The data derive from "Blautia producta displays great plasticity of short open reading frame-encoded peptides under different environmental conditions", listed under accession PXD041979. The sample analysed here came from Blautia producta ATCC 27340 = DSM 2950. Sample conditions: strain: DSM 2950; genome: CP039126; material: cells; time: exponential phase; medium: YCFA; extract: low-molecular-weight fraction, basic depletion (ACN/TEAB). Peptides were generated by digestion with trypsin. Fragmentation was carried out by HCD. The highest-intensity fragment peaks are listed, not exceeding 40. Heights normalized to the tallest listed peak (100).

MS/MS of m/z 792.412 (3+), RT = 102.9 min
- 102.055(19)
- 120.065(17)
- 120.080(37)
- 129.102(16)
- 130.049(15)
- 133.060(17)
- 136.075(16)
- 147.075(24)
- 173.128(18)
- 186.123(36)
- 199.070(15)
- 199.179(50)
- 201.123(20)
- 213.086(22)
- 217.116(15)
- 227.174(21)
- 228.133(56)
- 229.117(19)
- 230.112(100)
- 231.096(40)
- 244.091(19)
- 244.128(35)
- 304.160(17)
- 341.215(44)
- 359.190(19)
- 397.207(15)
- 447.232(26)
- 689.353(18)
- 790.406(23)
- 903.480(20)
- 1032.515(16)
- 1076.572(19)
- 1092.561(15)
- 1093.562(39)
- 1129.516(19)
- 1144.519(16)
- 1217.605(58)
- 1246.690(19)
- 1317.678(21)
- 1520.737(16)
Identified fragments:
102.055  E immonium
120.080  F immonium
129.102  y1-H2O
136.075  Y immonium
147.075  y2-NH3 2+
199.179  a2
227.174  b2
304.160  int GFV
341.215  b3
447.232  y3
689.353  y5
790.406  y6
903.480  y7
1032.515  y8
1217.605  y10
Best hit: LLNEGSIQGFVGQELTEIHYK
ID confidence: strong
Close rivals: none in contention
Calculated monoisotopic mass: 2374.2169 Da
Protein: 50S ribosomal protein L25 (GXM18_03175, A0ABX6J3C3)
Location: 106-126
Species: Blautia producta
Observed mass: 2374.214 Da
Order taken from the database: E4-V11, G12-Q13, E17-I18, H19-K21